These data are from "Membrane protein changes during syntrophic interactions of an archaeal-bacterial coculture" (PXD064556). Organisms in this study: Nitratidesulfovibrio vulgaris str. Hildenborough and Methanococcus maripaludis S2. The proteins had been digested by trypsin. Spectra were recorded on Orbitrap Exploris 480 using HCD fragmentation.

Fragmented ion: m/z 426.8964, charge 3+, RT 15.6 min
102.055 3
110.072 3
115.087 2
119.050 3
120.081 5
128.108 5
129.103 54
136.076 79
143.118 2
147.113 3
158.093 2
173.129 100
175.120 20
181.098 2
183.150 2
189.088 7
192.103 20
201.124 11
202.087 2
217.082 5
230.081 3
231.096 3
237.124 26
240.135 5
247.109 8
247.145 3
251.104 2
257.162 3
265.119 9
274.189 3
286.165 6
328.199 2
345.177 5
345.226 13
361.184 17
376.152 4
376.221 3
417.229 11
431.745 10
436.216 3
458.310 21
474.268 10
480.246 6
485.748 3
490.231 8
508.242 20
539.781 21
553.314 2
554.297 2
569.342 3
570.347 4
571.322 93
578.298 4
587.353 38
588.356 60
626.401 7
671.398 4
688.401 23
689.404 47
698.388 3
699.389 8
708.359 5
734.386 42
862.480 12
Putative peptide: SISEKYPLGER
Assignment confidence: 99%
PTMs: none
Elemental formula: C56H91N15O19
Calculated monoisotopic mass: 1277.6616 Da
Precursor error: +4.5 ppm
Matched intensity: 52%
Residues the ladder does not order: S1-I2, S3-E4, G9-E10
Interpreted peaks: {"102.055": "imm(E)", "136.076": "imm(Y)", "158.093": "y1-NH3+", "173.129": "a2+", "175.120": "y1+", "181.098": "y3++", "189.088": "int. SE-CO", "201.124": "b2+", "217.082": "int. SE", "286.165": "y5++", "345.177": "int. SEK", "361.184": "y3+", "431.745": "y7++", "474.268": "y4+", "508.242": "int. SEKY", "539.781": "y9++", "553.314": "y5-H2O+", "554.297": "y5-NH3+", "571.322": "y5+", "708.359": "b6+", "734.386": "y6+", "862.480": "y7+"}
Looks chimeric with: YTELAVR (2+, m/z 426.24): b2+ 265.119, y2+ 274.189, y3+ 345.226, y4+ 458.310, y5+ 587.353, y6+ 688.401